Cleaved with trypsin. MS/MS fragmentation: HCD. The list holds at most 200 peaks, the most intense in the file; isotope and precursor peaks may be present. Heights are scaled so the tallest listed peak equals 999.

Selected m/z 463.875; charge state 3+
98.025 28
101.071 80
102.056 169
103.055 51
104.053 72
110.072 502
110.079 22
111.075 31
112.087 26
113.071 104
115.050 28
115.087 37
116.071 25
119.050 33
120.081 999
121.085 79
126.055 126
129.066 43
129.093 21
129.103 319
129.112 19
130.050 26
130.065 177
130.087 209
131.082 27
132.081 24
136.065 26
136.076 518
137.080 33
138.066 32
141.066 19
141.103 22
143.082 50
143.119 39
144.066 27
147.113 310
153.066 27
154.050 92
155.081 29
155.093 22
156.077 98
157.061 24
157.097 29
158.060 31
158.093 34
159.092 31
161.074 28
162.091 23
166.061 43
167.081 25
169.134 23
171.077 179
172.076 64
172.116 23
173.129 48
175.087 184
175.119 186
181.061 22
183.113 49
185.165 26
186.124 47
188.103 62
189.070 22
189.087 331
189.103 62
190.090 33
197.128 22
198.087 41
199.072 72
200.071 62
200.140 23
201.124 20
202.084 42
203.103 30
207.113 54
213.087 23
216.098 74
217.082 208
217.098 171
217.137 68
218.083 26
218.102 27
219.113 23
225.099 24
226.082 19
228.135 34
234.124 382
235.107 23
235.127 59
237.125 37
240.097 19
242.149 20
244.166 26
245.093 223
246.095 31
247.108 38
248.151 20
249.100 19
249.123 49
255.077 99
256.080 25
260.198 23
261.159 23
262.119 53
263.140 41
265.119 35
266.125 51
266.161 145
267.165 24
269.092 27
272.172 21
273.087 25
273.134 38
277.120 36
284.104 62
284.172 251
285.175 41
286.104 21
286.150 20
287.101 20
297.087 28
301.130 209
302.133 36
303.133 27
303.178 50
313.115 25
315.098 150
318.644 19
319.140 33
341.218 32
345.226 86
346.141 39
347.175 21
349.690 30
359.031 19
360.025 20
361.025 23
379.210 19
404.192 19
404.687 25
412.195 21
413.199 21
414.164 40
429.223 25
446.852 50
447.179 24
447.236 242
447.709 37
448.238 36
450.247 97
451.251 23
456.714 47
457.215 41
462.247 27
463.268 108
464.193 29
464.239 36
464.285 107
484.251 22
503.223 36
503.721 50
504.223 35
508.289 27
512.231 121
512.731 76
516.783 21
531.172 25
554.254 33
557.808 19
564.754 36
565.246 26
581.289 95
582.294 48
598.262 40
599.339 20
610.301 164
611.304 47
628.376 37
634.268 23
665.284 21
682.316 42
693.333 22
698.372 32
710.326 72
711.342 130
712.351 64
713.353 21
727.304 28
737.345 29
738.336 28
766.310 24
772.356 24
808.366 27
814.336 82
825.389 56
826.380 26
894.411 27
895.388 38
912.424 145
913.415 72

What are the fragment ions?
147.113 [y1 +K], 284.172 [y2 +H], 447.236 [y3 +Y], 610.301 [y4 +Y], 711.342 [y5 +T], 825.389 [y6 +N], 413.199 [y6++], 912.424 [y7 +S], 456.714 [y7++], 564.754 [y9++ +SE], 262.119 [b2 +NF], 129.103 [y1-H2O], 130.087 [y1-NH3], 266.161 [y2-H2O], 429.223 [y3-H2O], 693.333 [y5-H2O], 347.175 [y5-H2O++], 808.366 [y6-NH3], 404.192 [y6-H2O++], 404.687 [y6-NH3++], 894.411 [y7-H2O], 895.388 [y7-NH3], 447.709 [y7-H2O++], 512.231 [y8-H2O++], 245.093 [b2-NH3], 234.124 [a2], 188.103 [internal NT-CO], 189.087 [internal SE-CO], 198.087 [internal NT-H2O], 199.072 [internal SE-H2O], 202.084 [internal SN], 207.113 [internal FS-CO], 216.098 [internal NT], 217.082 [internal SE], 217.098 [internal FS-H2O], 235.107 [internal FS], 237.125 [internal TY-CO], 247.108 [internal TY-H2O], 265.119 [internal TY], 273.134 [internal YH-CO], 301.130 [internal YH], 303.133 [internal SNT], 464.193 [internal YYH], 102.056 [imm. E], 110.072 [imm. H], 120.081 [imm. F], 136.076 [imm. Y], 111.075 [imm. H M+1], 121.085 [imm. F M+1], 137.080 [imm. Y M+1], 190.090 [internal SE-CO M+1], 218.083 [internal SE M+1], 218.102 [internal FS-H2O M+1], 235.127 [a2 M+1], 246.095 [b2-NH3 M+1], 267.165 [y2-H2O M+1], 285.175 [y2 M+1], 302.133 [internal YH M+1], 448.238 [y3 M+1], 457.215 [y7++ M+1], 512.731 [y8-H2O++ M+1], 611.304 [y4 M+1], 712.351 [y5 M+1], 713.353 [y5 M+2]

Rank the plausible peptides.
NFSESNTYYHK
Reliability: 99%

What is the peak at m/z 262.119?
m/z 262.119 corresponds to b2, i.e. the first 2 residues (NF), charge 1+.

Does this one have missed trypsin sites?
The peptide contains none.